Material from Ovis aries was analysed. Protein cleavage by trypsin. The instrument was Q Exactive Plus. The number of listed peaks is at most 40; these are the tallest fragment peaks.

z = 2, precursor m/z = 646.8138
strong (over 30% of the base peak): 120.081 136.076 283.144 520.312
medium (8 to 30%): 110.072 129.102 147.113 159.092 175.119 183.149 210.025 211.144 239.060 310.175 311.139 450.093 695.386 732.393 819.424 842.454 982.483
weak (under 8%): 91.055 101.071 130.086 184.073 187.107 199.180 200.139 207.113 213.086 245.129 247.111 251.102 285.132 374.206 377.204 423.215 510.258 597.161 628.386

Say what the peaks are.
y1 at 147.113 | y2 at 310.175 | y4 at 520.312 | y6 at 732.393 | y7 at 819.424 | y8 at 982.483 | b2 at 311.139 | y1-18 at 129.102 | y1-17 at 130.086 | a2 at 283.144 | internal-PL-28 at 183.149 | internal-PL at 211.144 | internal-PD at 213.086 | internal-YS at 251.102 | internal-PLY at 374.206 | imm. F at 120.081 | imm. Y at 136.076

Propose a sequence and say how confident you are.
YFYSPDPLYK (0.99)

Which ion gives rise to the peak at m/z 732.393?
The ion y6 accounts for m/z 732.393: the last 6 residues (PDPLYK), charge 1+.

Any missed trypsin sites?
Count: 0.

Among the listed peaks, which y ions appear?
y1, y2, y4, y6, y7 and y8.